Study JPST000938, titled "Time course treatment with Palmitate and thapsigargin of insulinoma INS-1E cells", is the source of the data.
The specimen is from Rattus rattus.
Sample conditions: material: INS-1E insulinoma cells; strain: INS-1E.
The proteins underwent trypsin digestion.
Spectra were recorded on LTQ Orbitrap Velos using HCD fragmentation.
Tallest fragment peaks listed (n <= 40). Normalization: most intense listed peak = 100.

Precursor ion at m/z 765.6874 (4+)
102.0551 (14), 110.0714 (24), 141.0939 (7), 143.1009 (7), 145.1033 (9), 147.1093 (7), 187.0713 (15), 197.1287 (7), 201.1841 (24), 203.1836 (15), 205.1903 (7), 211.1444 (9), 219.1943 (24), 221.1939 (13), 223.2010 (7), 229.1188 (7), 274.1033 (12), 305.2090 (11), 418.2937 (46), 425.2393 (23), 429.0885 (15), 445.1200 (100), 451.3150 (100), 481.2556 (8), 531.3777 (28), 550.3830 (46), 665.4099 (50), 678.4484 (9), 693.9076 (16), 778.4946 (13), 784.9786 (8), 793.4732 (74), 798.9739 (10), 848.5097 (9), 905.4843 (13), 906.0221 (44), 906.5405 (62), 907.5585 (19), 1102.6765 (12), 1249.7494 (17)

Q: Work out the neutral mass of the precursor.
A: Evaluating 4 × (m/z − 1.00728) gives 3058.720 Da.

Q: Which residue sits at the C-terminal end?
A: Lysine, K.

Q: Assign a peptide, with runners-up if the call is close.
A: [iTRAQ8plex]-LLFDIPVFHPLVDPTSGELDVK[iTRAQ8plex] (prob. 99%)

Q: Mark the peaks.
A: {"102.0551": "imm(E)", "110.0714": "imm(H)", "187.0713": "int GE", "197.1287": "int PV", "211.1444": "int IP", "229.1188": "int DI", "274.1033": "int SGE", "305.2090": "intact tag", "418.2937": "b1", "425.2393": "int DIPV", "451.3150": "y1", "481.2556": "int PVFH", "531.3777": "b2", "550.3830": "y2", "665.4099": "y3", "678.4484": "b3", "693.9076": "b9²⁺", "778.4946": "y4", "793.4732": "b4", "798.9739": "b11²⁺", "848.5097": "b12²⁺", "906.0221": "b13²⁺", "1102.6765": "b7", "1249.7494": "b8"}

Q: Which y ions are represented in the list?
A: y1, y2, y3 and y4.

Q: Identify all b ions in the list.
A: b1, b2, b3, b4, b7, b8, b9, b11, b12 and b13.

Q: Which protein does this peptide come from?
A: AKT-interacting protein (Aktip, Q5FVH4, Rattus norvegicus), residues 140 to 161.